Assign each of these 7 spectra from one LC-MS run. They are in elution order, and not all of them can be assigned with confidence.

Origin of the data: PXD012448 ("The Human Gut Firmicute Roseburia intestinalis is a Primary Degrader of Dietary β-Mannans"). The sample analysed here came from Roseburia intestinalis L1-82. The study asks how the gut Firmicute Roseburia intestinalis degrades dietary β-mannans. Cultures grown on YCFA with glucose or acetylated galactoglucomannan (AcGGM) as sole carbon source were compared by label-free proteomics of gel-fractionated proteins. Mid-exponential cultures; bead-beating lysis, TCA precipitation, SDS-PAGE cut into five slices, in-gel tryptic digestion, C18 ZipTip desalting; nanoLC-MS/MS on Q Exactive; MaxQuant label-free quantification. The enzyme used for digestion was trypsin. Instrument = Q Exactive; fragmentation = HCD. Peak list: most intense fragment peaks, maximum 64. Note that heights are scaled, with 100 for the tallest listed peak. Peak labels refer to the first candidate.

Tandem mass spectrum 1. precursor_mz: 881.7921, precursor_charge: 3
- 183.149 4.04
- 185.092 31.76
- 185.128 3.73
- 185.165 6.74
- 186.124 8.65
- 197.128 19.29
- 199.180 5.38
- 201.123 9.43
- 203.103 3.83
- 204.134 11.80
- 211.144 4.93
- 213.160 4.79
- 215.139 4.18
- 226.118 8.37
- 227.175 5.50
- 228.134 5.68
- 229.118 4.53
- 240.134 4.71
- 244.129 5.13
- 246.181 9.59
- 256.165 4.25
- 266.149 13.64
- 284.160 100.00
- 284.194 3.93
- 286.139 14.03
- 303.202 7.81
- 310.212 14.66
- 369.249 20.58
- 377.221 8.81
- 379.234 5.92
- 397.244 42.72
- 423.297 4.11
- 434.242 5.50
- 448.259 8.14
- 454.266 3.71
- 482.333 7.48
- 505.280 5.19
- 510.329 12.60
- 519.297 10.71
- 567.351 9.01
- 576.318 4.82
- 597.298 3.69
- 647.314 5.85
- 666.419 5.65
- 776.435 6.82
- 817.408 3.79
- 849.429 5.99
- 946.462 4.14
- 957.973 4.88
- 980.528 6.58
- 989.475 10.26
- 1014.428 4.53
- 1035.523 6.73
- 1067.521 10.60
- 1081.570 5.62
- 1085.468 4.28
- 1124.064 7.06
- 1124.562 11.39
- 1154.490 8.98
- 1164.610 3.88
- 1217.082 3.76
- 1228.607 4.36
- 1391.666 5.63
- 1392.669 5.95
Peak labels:
246.181	y2 +VK
377.221	y3 +M
448.259	y4 +A
519.297	y5 +A
776.435	y8 +GTV
980.528	y10 +GF
1081.570	y11 +T
1228.607	y12 +M(+15.99)
1391.666	y13 +Y
817.408	y15^2 +GK(+57.02)
989.475	y19^2
1067.521	y21^2 +GV
1124.064	y22^2 +L
185.092	b2 +SP
284.160	b3 +V
397.244	b4 +I
510.329	b5 +L
567.351	b6 +G
666.419	b7 +V
1164.610	y12-64
1035.523	y21-64^2
266.149	b3-18
379.234	b4-18
256.165	a3
369.249	a4
482.333	a5
185.165	int. VI-28
197.128	int. PV
199.180	int. IL-28
201.123	int. TV
213.160	int. VI
226.118	int. GVS-18
227.175	int. IL
244.129	int. GVS
310.212	int. PVI
423.297	int. PVIL
1124.562	y22^2 isotope
1392.669	y13 isotope
Potential peptides:
* SPVILGVSEGAGK(+57.02)YM(+15.99)TGFGTVAAMVK: 0.70

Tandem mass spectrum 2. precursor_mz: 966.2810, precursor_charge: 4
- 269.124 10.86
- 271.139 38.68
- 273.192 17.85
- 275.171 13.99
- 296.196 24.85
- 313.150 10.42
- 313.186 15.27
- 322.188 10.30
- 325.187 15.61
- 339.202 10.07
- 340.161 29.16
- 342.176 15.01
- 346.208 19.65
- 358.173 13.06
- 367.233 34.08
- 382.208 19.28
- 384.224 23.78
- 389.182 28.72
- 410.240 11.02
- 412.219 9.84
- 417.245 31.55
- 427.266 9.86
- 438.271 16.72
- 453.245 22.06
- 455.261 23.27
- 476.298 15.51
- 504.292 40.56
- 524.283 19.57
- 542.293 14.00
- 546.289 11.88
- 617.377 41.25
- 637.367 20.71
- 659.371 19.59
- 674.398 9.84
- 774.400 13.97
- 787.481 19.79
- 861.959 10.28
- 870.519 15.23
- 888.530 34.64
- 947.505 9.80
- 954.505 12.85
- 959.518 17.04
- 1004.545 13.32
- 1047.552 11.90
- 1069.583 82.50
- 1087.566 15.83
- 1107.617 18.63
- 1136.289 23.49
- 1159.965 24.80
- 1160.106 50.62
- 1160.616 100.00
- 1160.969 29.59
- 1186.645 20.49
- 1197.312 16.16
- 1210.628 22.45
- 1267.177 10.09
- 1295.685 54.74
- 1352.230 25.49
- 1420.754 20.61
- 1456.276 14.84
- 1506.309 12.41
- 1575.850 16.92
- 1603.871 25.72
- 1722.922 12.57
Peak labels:
275.171	y2 +QK
346.208	y3 +A
417.245	y4 +A
546.289	y5 +E
659.371	y6 +I
774.400	y7 +D
959.518	y9 +GK
1087.566	y10 +Q
1186.645	y11 +V
1575.850	y15
1722.922	y16 +F
861.959	y16^2
954.505	y18^2 +NA
1047.552	y20^2 +SV
1160.106	y22^2 +PQ
1210.628	y23^2 +T
1267.177	y24^2 +L
1295.685	y25^2 +G
1352.230	y26^2 +L
1420.754	y27^2 +H
947.505	y27^3
1456.276	y28^2 +A
1603.871	y31^2 +PVV
1069.583	y31^3
1136.289	y33^3 +SI
1159.965	y34^3 +A
384.224	b4
455.261	b5 +A
542.293	b6 +S
524.283	b6-18
637.367	b7-18
427.266	a5
271.139	int. AQA
296.196	int. PVV
313.150	int. PQS
313.186	int. IAQ
322.188	int. AHL
358.173	int. AQAS
367.233	int. PVVA
412.219	int. PQSV
504.292	int. PVVAH
617.377	int. PVVAHL
1160.616	y22^2 isotope
Potential peptides:
* AIAQASIPVVAHLGLTPQSVNAFGGFKVQGKDIEAAQK picked at isotope +1: 0.99
Intensity explained: 73%
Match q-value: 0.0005
Protein: 3-methyl-2-oxobutanoate hydroxymethyltransferase (panB, C7GCJ1)

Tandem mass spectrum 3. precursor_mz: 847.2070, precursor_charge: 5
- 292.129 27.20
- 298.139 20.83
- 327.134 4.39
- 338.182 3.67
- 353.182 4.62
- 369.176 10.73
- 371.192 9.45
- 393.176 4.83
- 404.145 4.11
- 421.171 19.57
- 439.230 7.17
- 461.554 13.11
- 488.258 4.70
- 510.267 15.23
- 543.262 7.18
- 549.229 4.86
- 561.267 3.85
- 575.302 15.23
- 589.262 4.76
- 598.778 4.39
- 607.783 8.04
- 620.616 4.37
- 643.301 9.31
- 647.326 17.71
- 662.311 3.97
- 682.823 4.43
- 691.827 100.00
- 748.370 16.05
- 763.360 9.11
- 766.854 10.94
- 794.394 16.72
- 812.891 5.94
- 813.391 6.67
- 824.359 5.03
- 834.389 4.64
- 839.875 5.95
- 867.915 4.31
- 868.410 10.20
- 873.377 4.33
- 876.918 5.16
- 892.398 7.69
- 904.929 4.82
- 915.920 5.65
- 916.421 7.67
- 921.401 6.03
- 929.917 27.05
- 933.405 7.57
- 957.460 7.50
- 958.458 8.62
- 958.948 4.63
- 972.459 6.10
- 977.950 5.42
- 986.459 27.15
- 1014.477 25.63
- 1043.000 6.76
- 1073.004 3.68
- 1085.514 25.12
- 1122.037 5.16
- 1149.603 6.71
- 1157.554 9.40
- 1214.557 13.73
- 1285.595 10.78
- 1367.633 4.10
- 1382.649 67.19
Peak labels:
338.182	y2 +YR
439.230	y3 +T
510.267	y4 +A
647.326	y5 +H
794.394	y6 +F
957.460	y7 +Y
1014.477	y8 +G
1085.514	y9 +A
543.262	y9^2
1214.557	y10 +E
607.783	y10^2
1285.595	y11 +A
643.301	y11^2
1382.649	y12 +P
691.827	y12^2
461.554	y12^3
748.370	y13^2 +I
812.891	y14^2 +E
876.918	y15^2 +Q
958.458	y16^2 +Y
1073.004	y19^2 +TGA
933.405	b8
766.854	b13^2
929.917	b15^2 +YY
986.459	b16^2 +I
1043.000	b17^2 +I
1122.037	b19^2 +TG
1157.554	b20^2 +A
1367.633	b23^2 +YQE
598.778	y10-18^2
682.823	y12-18^2
867.915	y15-18^2
868.410	y15-17^2
839.875	b14-17^2
921.401	b15-17^2
977.950	b16-17^2
292.129	int. YQ
298.139	int. PAE
327.134	int. YY
353.182	int. QEI-18
369.176	int. PAEA
371.192	int. QEI
393.176	int. TGAY
421.171	int. YQE
589.262	int. PAEAGY
813.391	y14^2 isotope
Potential peptides:
* ITM(+15.99)ENRGDKDENLYYIITGAYQEIPAEAGYFHATYR picked at isotope +3: 0.98
Intensity explained: 86%
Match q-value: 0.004

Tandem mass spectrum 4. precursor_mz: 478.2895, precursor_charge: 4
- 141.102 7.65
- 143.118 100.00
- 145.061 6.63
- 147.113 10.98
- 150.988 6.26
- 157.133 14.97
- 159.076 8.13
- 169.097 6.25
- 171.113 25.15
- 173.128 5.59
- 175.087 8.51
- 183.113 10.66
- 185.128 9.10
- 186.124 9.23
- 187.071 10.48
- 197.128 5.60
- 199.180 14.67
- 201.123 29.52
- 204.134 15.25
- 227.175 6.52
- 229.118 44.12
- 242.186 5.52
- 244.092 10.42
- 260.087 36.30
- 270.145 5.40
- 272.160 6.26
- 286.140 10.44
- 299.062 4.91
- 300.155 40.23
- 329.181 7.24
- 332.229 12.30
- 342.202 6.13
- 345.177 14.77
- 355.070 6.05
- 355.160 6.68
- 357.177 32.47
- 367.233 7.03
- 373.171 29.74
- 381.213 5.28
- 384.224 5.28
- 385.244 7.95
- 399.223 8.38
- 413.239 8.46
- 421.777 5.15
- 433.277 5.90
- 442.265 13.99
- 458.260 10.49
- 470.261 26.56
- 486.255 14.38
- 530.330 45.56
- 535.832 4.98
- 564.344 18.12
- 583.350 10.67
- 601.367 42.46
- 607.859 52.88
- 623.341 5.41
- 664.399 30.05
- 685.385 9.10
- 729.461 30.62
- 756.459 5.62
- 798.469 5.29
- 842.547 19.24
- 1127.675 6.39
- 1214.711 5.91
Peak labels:
147.113	y1 +K
332.229	y2 +K(+57.02)
433.277	y3 +T
530.330	y4 +P
601.367	y5 +A
729.461	y6 +K
842.547	y7 +L
421.777	y7^2
535.832	y9^2 +DI
1127.675	y10 +G
564.344	y10^2
1214.711	y11 +S
607.859	y11^2
664.399	y12^2 +L
756.459	y14^2 +AI
171.113	b2 +GI
399.223	b4 +ID
470.261	b5 +A
583.350	b6 +I
381.213	b4-18
143.118	a2
442.265	a5
141.102	int. AP-28
145.061	int. SG
157.133	int. AI-28
159.076	int. DA-28
169.097	int. AP
173.128	int. LS-28
183.113	int. LS-18
185.128	int. AI
187.071	int. DA
199.180	int. II-28
201.123	int. LS
227.175	int. II
229.118	int. ID
242.186	int. LK
260.087	int. SGD
270.145	int. APT
286.140	int. GDI
300.155	int. IDA
342.202	int. IID
373.171	int. LSGD
384.224	int. PTK(+57.02)
385.244	int. AILS
413.239	int. IIDA
Potential peptides:
* GIIDAILSGDILKAPTK(+57.02)K: 0.40
* GIIDAILSGDILKAPTKK(+57.02): 0.35
The fragments leave the site open.

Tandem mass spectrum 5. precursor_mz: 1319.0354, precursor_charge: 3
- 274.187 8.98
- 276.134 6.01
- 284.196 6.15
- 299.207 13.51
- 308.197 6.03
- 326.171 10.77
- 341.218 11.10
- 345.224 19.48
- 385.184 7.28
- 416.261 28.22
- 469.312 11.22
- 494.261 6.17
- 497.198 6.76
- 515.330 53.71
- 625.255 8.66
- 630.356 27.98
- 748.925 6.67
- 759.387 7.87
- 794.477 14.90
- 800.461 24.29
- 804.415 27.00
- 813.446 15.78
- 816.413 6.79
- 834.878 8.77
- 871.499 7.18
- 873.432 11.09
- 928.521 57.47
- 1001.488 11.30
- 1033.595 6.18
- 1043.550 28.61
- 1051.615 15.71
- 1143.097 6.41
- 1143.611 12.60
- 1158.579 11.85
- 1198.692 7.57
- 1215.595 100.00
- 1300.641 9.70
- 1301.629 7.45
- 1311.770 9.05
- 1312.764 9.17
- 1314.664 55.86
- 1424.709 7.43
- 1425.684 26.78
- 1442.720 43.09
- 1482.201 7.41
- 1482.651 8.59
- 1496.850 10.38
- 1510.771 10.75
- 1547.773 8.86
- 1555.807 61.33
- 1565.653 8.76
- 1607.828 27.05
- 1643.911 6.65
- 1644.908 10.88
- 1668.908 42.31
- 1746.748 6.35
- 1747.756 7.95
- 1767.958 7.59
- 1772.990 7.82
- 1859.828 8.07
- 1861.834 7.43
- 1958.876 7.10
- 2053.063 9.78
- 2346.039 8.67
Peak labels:
274.187	y2 +VR
345.224	y3 +A
416.261	y4 +A
515.330	y5 +V
630.356	y6 +D
800.461	y8 +GI
871.499	y9 +A
928.521	y10 +G
1043.550	y11 +D
1158.579	y12 +D
1215.595	y13 +G
1314.664	y14 +V
1442.720	y15 +Q
1555.807	y16 +I
1767.958	y18 +VI
2053.063	y21 +GNN
284.196	b3 +VAL
341.218	b4 +G
469.312	b5 +K
794.477	b8 +PEV
1051.615	b11 +GSI
1198.692	b12 +F
1311.770	b13 +L
1496.850	b15 +NA
748.925	b15^2
1643.911	b16 +F
1143.097	b22^2
1424.709	y15-18
1425.684	y15-17
1033.595	b11-18
276.134	int. FQ
299.207	int. LGK
326.171	int. PEV
385.184	int. GNNV
1312.764	b13 isotope
1644.908	b16 isotope
Potential peptides:
* VALGKPEVGSIFLNAFQEGNNVIIQVGDDGAGIDVAAVR picked at isotope +2: 0.95
Intensity explained: 71%
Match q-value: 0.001

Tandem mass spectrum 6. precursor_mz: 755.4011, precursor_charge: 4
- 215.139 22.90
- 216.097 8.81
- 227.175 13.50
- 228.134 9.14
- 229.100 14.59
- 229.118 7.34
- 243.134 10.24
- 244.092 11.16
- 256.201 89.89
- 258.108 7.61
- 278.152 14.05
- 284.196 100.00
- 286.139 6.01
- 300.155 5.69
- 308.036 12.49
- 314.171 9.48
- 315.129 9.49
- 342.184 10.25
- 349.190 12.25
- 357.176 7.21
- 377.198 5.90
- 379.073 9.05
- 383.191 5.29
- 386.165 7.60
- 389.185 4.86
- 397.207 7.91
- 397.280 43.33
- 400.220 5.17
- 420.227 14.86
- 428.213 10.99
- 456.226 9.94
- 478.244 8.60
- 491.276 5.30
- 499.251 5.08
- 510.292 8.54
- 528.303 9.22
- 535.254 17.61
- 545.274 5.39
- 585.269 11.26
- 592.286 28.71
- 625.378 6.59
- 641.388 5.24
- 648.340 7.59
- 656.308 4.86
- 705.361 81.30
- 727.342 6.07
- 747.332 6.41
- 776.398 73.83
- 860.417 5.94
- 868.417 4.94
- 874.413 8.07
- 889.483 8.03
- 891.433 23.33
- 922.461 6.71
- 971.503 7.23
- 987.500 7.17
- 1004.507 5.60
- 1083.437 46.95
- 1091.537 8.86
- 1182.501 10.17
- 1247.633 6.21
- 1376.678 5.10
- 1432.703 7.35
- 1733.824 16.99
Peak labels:
278.152	y2 +MK
349.190	y3 +A
420.227	y4 +A
535.254	y5 +D
648.340	y6 +I
705.361	y7 +G
776.398	y8 +A
889.483	y9 +I
1004.507	y10 +D
1091.537	y11 +S
1247.633	y13 +GV
1376.678	y14 +E
284.196	b2 +(+57.02)-IL
397.280	b3 +I
625.378	b5 +PM
256.201	a2
216.097	int. NE-28
227.175	int. LI
228.134	int. IN
229.100	int. PM
229.118	int. DI
244.092	int. NE
258.108	int. DAA
286.139	int. EGV
300.155	int. DIA
315.129	int. NEA
342.184	int. IPM
357.176	int. INE
386.165	int. NEAA
389.185	int. KME
428.213	int. INEA
456.226	int. PMIN
585.269	int. PMINE
656.308	int. PMINEA
Potential peptides:
* (+57.02)-ILIPMINEAAFIKMEGVSDIAGIDAAMK: 0.75

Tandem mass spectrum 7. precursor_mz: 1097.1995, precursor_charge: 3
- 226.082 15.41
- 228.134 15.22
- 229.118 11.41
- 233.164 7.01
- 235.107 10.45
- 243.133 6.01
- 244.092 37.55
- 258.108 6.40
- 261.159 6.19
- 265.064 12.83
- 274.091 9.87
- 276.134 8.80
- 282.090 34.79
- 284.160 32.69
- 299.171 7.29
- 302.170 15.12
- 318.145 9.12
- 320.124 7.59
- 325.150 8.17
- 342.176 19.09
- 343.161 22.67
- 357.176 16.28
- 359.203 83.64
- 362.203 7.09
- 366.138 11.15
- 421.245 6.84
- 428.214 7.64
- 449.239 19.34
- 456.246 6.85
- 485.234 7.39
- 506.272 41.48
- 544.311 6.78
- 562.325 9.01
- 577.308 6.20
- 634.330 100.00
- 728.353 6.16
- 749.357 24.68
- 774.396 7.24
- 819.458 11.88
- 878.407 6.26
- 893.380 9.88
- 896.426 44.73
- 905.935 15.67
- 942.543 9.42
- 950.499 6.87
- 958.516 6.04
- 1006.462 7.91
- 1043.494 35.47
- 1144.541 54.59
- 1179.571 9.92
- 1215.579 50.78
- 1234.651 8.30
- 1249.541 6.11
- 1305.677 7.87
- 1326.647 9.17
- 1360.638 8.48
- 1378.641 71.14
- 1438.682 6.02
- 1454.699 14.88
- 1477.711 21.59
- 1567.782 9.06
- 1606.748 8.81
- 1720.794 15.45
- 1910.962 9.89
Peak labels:
359.203	y3 +PSR
506.272	y4 +F
577.308	y5 +A
634.330	y6 +G
749.357	y7 +D
896.426	y8 +F
1043.494	y9 +F
1144.541	y10 +T
1215.579	y11 +A
1378.641	y12 +Y
1477.711	y13 +V
1606.748	y14 +E
1720.794	y15 +N
302.170	b3 +TTV
449.239	b4 +F
562.325	b5 +I
819.458	b7 +KE
950.499	b8 +M
1179.571	b10 +ND
1326.647	b11 +F
1454.699	b13 +GA
1567.782	b14 +I
905.935	b16^2 +NE
342.176	y3-17
878.407	y8-18
1360.638	y12-18
284.160	b3-18
544.311	b5-18
421.245	a4
226.082	int. NE-18
228.134	int. IN
229.118	int. EV
233.164	int. FI-28
235.107	int. YA
244.092	int. NE
261.159	int. FI
276.134	int. FGA
299.171	int. AIN
320.124	int. DFG
325.150	int. NEV-18
343.161	int. NEV
357.176	int. INE
428.214	int. AINE
456.246	int. INEV
Potential peptides:
* TTVFIKEMNDFGAINEVYATFFDGAFPSR picked at isotope +2: 0.99
Intensity explained: 83%
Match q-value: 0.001
Protein: Putative endoribonuclease L-PSP (RIL182_00607, C7G5B3)